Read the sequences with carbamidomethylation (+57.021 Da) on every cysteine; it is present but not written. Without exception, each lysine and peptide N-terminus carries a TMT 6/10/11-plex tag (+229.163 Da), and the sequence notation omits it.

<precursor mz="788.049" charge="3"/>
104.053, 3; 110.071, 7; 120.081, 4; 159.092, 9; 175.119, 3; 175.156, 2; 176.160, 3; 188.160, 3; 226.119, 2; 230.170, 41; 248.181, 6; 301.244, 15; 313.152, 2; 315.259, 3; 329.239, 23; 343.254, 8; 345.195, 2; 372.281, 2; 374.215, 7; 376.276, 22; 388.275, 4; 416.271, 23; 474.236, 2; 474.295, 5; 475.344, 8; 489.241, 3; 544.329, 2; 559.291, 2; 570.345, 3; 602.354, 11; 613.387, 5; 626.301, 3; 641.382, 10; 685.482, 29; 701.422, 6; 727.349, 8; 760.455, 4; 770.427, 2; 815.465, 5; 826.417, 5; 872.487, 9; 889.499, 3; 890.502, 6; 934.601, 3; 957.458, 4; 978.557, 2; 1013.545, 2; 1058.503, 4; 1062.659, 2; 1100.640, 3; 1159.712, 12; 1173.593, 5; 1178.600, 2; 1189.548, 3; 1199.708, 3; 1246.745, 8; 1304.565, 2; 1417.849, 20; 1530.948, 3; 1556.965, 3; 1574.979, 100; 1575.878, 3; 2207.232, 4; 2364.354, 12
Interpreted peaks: 175.119 -> y1 +R; 374.215 -> y3 +QA; 489.241 -> y4 +D; 626.301 -> y5 +H; 727.349 -> y6 +T; 826.417 -> y7 +V; 957.458 -> y8 +M; 1058.503 -> y9 +T; 1189.548 -> y10 +M; 1304.565 -> y11 +D; 343.254 -> b1 +I; 474.295 -> b2 +M; 602.354 -> b3 +Q; 701.422 -> b4 +V; 815.465 -> b5 +N; 872.487 -> b6 +G; 1173.593 -> b8 +WD; 315.259 -> a1; 104.053 -> immonium M; 110.071 -> immonium H; 159.092 -> immonium W; 230.170 -> tag ion
Proposed peptides: {"IMQVNGWDMTMVTHDQAR": "99%"}
Mods: only the fixed ones | Theoretical neutral mass: 2361.1231 Da | Matched intensity: 29% | Bonds covered: 16 of 17 | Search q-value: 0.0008 | From protein: Tax1-binding protein 3 (TAX1BP3, O14907) | Residues: 77-94 | Protein's organism: Homo sapiens | Stretches of unproven order: Q16-A17

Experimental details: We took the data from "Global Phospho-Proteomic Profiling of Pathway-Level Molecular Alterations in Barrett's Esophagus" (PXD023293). Source organism: Homo sapiens. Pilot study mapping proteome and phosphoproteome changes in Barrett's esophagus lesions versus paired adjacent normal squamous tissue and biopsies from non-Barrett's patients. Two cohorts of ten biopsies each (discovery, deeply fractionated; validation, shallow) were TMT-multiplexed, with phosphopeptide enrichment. Sample conditions: material: esophageal biopsy; multiplexed: Barrett's esophagus, paired adjacent normal and non-Barrett's control biopsies. Enzyme used for proteolysis: trypsin. Run on Q Exactive HF-X. Peaks come from MaxQuant's processed lists, in which most multiply charged fragments are given as 1+.